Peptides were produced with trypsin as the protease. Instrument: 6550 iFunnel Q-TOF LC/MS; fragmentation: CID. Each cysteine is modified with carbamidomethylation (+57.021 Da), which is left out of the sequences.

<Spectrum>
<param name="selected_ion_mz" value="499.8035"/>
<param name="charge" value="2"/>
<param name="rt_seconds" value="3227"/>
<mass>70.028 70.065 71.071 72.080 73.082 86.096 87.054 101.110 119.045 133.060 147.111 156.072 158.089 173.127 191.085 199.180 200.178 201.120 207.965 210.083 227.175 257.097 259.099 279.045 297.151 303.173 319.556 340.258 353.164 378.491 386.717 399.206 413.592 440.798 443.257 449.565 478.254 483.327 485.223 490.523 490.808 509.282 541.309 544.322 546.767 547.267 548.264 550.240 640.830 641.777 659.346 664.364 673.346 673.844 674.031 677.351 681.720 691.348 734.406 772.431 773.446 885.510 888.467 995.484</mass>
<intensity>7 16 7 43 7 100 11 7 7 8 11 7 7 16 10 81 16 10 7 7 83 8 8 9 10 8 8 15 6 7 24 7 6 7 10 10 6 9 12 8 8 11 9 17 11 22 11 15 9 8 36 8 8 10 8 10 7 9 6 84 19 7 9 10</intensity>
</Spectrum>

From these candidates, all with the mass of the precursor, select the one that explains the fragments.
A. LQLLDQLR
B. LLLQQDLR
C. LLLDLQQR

Chosen: C (LLLDLQQR). b and y ions matched: 2 for A, 7 for B and 9 for C.

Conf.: 98%
Peaks accounted for:
| m/z | ion |
|---|---|
| 303.173 | y2 |
| 544.322 | y4 |
| 659.346 | y5 |
| 772.431 | y6 |
| 386.717 | y6(2+) |
| 885.510 | y7 |
| 443.257 | y7(2+) |
| 227.175 | b2 |
| 340.258 | b3 |
| 199.180 | a2 |
| 86.096 | imm(L/I) |